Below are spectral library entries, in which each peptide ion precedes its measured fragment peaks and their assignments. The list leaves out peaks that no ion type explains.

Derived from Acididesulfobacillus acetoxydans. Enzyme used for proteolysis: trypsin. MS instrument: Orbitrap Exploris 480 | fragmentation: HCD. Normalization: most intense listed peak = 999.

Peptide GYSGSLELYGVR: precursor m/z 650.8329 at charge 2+
102.055;211 imm. E,
136.076;779 imm. Y,
175.120;858 y1,
193.098;999 a2,
221.093;400 b2,
477.248;161 y4-NH3,
494.276;555 y4,
532.283;261 y10-NH3^2,
607.362;474 y5,
736.409;747 y6,
849.483;483 y7,
936.521;298 y8,
993.538;491 y9,
1080.573;899 y10
Posterior probability: 99%

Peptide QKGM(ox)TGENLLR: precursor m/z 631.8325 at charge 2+
101.071;30 a1,
112.088;21 imm. R-NH3,
158.093;26 y1-NH3,
175.120;232 y1,
239.151;273 b2-H2O,
240.134;208 b2-NH3,
288.206;40 y2,
297.157;47 b3-NH3,
314.186;22 b3,
401.290;19 y3,
444.195;35 b4-NH3,
515.334;68 y4,
535.803;64 y10-CH4SO^2,
567.803;119 y10^2,
599.833;38 prec-CH4SO^2,
600.334;49 prec-CH4SO^2 iso1,
622.827;540 prec-H2O^2,
623.325;999 prec-NH3^2,
644.373;38 y5,
701.397;223 y6,
784.440;42 y7-H2O,
785.428;31 y7-NH3,
802.446;224 y7,
885.485;54 y8-CH4SO,
942.504;308 y9-CH4SO,
949.480;33 y8,
988.495;19 y9-H2O,
1006.503;324 y9
Posterior probability: 99%

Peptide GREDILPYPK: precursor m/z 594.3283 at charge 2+
101.108;34 imm. K,
129.103;238 y1-H2O,
130.087;40 y1-NH3,
136.076;36 imm. Y,
147.113;144 y1,
226.156;174 y2-H2O,
233.130;36 internal-PY-CO,
244.167;999 y2,
261.125;23 internal-PY,
342.688;42 b6^2,
391.216;118 b7^2,
407.230;36 y3,
458.201;115 b4,
504.286;136 y4,
571.286;137 b5,
585.317;21 prec-H2O^2,
617.368;22 y5,
656.373;64 a6,
684.371;503 b6,
730.451;26 y6,
781.423;61 b7,
916.493;527 a8,
944.488;897 b8,
974.518;18 y8
Posterior probability: 99%